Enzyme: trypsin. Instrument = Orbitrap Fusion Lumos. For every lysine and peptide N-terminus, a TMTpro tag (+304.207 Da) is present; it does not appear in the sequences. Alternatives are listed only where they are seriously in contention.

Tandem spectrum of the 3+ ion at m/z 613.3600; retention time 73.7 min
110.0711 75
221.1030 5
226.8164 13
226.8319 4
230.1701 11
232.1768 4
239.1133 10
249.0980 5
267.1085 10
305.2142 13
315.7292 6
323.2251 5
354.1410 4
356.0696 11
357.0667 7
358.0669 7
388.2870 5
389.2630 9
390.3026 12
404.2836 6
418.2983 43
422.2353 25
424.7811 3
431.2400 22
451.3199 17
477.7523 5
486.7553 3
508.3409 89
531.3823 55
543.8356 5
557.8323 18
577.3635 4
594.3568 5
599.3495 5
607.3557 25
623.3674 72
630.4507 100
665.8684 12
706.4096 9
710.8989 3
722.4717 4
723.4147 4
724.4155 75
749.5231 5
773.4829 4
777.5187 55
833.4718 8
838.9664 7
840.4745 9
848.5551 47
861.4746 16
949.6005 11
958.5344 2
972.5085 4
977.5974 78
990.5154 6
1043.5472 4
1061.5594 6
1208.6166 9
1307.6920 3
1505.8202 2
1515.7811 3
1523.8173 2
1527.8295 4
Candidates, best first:
- ILVFAEHTN(deam)GK - secure, 99%
Precursor mass error: -0.7 ppm | Cleavages seen: 10 of 10 | Protein: Electron transfer flavoprotein subunit alpha (etfA, Q6MRQ3)
Labelled peaks:
  110.0711 imm(H)
  221.1030 int. HT-H2O
  239.1133 int. HT
  249.0980 int. EH-H2O
  267.1085 int. EH
  305.2142 whole tag
  354.1410 int. HTN(deam)
  390.3026 a1
  418.2983 b1
  422.2353 y5-H2O++
  431.2400 y5++
  451.3199 y1
  486.7553 y6-H2O++
  508.3409 y2
  531.3823 b2
  557.8323 b7++
  599.3495 b8-H2O++
  607.3557 p-H2O+++
  623.3674 y3
  630.4507 b3
  665.8684 b9++
  706.4096 y4-H2O
  724.4155 y4
  749.5231 a4
  777.5187 b4
  848.5551 b5
  861.4746 y5
  949.6005 a6
  972.5085 y6-H2O
  977.5974 b6
  990.5154 y6
  1043.5472 y7-H2O
  1061.5594 y7
  1208.6166 y8
  1307.6920 y9